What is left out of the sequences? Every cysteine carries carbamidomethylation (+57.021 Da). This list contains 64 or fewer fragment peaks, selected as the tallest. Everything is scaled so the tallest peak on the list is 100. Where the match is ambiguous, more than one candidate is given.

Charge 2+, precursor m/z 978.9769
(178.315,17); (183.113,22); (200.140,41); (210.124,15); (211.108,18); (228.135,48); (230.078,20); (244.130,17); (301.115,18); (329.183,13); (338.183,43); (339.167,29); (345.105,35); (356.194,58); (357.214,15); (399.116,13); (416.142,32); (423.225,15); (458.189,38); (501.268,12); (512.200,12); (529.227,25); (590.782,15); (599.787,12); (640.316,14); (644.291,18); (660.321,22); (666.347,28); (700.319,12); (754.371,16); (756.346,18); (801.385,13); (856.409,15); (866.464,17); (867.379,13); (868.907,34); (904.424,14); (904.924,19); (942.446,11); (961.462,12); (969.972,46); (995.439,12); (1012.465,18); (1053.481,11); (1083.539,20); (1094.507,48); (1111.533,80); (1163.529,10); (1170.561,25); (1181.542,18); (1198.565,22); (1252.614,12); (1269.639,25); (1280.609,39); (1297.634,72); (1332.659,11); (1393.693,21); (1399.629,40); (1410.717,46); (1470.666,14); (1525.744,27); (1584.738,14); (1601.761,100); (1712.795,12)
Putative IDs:
#1 QVQPGDRCAVSVLDNDAL	99%
Modifications: only the fixed ones | Molecular formula: C80H133N25O30S | Precursor mass error: +1.1 ppm | Source protein: FRAS1-related extracellular matrix protein 2 (FREM2, Q5SZK8) | Protein positions: 98-115 | Organism: Homo sapiens | Measured neutral mass: 1955.939 Da
Matched peaks: 200.14 = a2, 210.12 = b2-H2O, 211.11 = b2-NH3, 228.14 = b2, 230.08 = int(DN), 301.12 = int(NDA), 338.18 = b3-H2O, 339.17 = b3-NH3, 345.11 = int(DND), 356.19 = b3, 357.21 = int(AVSV), 416.14 = int(DNDA), 458.19 = int(LDND), 529.23 = y5-H2O, 590.78 = b11-H2O²⁺, 599.79 = b11²⁺, 640.32 = b12-H2O²⁺, 660.32 = y6, 754.37 = b14-H2O²⁺, 801.39 = y15²⁺, 856.41 = y16-H2O²⁺, 868.91 = b16-H2O²⁺, 904.42 = b17-H2O²⁺, 904.92 = b17-NH3²⁺, 969.97 = precursor-H2O²⁺, 995.44 = b9-NH3, 1012.47 = b9, 1083.54 = a10, 1094.51 = b10-NH3, 1111.53 = b10, 1181.54 = b11-NH3, 1198.57 = b11, 1269.64 = a12, 1280.61 = b12-NH3, 1297.63 = b12, 1332.66 = y12, 1393.69 = b13-NH3, 1410.72 = b13, 1525.74 = b14, 1584.74 = y15-NH3, 1601.76 = y15, 1712.80 = y16-NH3

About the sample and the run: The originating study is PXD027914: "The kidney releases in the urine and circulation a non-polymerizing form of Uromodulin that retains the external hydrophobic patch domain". Sample source (organism): Homo sapiens. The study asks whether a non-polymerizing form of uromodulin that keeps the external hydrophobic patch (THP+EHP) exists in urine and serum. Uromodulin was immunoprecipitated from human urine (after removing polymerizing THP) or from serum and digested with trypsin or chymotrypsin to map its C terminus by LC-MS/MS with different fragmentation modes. Experimental condition: method: Orbitrap Fusion Lumos, chymotrypsin digest, EThcD. Protein digestion was performed with chymotrypsin. Ion dissociation was performed by HCD.